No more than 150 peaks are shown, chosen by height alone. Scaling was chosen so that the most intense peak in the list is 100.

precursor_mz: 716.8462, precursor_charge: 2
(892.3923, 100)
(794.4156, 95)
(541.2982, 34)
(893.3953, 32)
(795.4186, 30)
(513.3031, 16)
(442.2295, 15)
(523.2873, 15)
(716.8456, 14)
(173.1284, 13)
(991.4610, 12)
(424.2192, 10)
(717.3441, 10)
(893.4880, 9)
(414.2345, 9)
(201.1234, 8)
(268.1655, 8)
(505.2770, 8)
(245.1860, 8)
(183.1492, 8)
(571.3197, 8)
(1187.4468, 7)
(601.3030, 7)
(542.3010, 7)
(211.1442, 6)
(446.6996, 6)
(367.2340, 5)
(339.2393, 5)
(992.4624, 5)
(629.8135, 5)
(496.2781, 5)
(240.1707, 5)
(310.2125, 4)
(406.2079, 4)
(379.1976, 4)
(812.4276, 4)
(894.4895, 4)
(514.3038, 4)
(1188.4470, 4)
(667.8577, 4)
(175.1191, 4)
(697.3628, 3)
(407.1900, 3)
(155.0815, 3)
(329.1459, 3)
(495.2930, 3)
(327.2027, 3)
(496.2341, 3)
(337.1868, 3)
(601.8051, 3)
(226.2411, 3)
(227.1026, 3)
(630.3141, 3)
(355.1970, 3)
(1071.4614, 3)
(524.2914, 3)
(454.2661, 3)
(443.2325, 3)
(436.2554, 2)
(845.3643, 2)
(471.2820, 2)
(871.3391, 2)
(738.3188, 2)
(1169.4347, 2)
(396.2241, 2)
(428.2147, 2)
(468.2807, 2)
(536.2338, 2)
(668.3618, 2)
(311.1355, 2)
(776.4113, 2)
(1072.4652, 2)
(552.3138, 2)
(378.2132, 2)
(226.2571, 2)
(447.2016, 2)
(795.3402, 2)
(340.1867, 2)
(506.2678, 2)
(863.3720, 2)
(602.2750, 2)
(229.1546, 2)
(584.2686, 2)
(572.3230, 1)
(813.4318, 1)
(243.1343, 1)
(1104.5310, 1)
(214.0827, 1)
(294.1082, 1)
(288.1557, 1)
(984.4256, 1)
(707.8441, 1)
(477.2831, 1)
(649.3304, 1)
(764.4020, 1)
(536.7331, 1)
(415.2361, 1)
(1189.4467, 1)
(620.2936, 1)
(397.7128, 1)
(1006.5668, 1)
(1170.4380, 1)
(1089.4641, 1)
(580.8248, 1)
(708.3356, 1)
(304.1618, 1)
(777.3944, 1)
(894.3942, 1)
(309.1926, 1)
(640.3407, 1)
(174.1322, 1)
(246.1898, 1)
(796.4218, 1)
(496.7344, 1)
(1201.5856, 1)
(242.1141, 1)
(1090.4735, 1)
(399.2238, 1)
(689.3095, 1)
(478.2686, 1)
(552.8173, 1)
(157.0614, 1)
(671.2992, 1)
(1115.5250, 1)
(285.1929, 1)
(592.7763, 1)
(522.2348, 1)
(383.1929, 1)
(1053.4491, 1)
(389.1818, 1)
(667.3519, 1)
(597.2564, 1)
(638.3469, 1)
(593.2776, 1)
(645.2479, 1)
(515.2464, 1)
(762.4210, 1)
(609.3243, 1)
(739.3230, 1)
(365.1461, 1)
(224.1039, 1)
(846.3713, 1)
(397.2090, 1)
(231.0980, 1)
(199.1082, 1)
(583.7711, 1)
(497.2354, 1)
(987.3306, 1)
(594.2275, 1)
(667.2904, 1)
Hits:
* SSGPIVPGS(ph)GPLER (99%)
Chemical formula: C58H98N17O23P | Calculated mass: 1431.6759 Da | Precursor mass error: +1.4 ppm | Backbone bonds with an ion: 10 of 13 | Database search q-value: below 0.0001 | Measured neutral mass: 1431.678 Da
Fragment assignments: {"175.1191": "y1+ +R", "304.1618": "y2+ +E", "571.3197": "y5+ +GPL", "738.3188": "y6+ +S(ph)", "795.3402": "y7+ +G", "892.3923": "y8+ +P", "446.6996": "y8++", "991.4610": "y9+ +V", "496.2341": "y9++", "601.3030": "y11++ +PI", "629.8135": "y12++ +G", "329.1459": "b4+", "442.2295": "b5+ +I", "541.2982": "b6+ +V", "638.3469": "b7+ +P", "640.3407": "y6-H3PO4+", "697.3628": "y7-H3PO4+", "794.4156": "y8-H3PO4+", "397.7128": "y8-H3PO4++", "893.4880": "y9-H3PO4+", "1006.5668": "y10-H3PO4+", "552.3138": "y11-H3PO4++", "580.8248": "y12-H3PO4++", "157.0614": "b2-H2O+", "214.0827": "b3-H2O+", "311.1355": "b4-H2O+", "424.2192": "b5-H2O+", "523.2873": "b6-H2O+", "414.2345": "a5+", "513.3031": "a6+", "667.8577": "prec-H3PO4++", "707.8441": "prec-H2O++", "708.3356": "prec-NH3++", "716.8456": "prec++", "155.0815": "int. GP", "183.1492": "int. PI-CO", "211.1442": "int. PI", "224.1039": "int. SGP-H2O", "242.1141": "int. SGP", "243.1343": "int. LE", "268.1655": "int. GPI", "310.2125": "int. PIV", "340.1867": "int. PLE", "355.1970": "int. SGPI", "367.2340": "int. GPIV", "397.2090": "int. GPLE", "415.2361": "a5+ isotope", "443.2325": "b5+ isotope", "447.2016": "y8++ isotope", "496.7344": "y9++ isotope", "497.2354": "y9++ 2nd isotope", "514.3038": "a6+ isotope", "524.2914": "b6-H2O+ isotope", "542.3010": "b6+ isotope", "552.8173": "y11-H3PO4++ isotope", "572.3230": "y5+ isotope", "601.8051": "y11++ isotope", "630.3141": "y12++ isotope", "668.3618": "prec-H3PO4++ isotope", "717.3441": "prec++ isotope", "739.3230": "y6+ isotope", "795.4186": "y8-H3PO4+ isotope", "796.4218": "y8-H3PO4+ 2nd isotope", "893.3953": "y8+ isotope", "894.3942": "y8+ 2nd isotope", "894.4895": "y9-H3PO4+ isotope", "992.4624": "y9+ isotope"}

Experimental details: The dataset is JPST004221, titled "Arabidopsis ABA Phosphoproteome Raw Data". The sample derives from Arabidopsis thaliana. Conditions of this sample: strain: Col-0; genotype: wild type; material: root; treatment: abscisic acid (ABA); dose: 50 µM; time: 0 min; extract: phosphopeptide enrichment (HAMMOC). Digest: trypsin. Fragmentation by HCD; spectra measured on Q Exactive.